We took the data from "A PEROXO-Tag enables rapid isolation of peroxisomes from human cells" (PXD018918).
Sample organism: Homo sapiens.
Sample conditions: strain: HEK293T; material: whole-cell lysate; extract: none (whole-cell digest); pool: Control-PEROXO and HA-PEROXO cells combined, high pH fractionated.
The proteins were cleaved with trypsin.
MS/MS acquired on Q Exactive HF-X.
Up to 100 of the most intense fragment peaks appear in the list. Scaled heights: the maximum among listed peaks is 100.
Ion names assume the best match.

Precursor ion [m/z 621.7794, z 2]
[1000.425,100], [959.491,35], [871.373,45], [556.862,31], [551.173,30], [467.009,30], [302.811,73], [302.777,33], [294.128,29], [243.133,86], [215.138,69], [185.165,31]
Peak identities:
871.373  y7
1000.425  y8
243.133  b2
215.138  a2
Shortlist: {"IEEAC(mmts)EIYAR": "low"}